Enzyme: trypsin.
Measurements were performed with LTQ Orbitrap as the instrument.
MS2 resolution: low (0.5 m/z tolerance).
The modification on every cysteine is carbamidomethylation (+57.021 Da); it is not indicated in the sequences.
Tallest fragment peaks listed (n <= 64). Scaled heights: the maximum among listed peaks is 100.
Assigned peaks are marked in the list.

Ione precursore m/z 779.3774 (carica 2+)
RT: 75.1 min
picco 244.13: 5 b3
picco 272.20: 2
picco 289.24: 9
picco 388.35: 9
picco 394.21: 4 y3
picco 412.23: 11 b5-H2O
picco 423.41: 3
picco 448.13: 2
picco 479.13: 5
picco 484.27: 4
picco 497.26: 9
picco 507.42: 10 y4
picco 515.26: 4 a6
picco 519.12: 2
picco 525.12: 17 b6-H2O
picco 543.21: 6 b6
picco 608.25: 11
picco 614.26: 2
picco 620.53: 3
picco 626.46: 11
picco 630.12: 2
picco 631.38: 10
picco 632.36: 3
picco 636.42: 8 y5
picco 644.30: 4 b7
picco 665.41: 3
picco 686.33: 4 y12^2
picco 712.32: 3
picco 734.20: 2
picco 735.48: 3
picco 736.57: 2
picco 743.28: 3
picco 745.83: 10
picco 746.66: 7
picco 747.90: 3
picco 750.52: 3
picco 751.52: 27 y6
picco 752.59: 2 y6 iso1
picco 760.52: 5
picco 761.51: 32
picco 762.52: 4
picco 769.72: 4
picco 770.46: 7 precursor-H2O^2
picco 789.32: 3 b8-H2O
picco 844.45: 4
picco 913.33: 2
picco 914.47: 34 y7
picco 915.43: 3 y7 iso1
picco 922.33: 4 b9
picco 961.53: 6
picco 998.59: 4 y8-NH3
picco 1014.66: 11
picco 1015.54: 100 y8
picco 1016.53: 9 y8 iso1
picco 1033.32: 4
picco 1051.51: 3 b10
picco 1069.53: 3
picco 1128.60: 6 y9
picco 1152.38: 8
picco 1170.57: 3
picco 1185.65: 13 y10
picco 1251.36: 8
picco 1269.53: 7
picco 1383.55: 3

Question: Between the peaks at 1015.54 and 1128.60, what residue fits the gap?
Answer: The residue matching the gap of 113.06 is leucine or isoleucine (L/I), residue mass 113.08.

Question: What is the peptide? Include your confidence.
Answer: EGGEGITYDELVNR(+6) (very strong, 99%)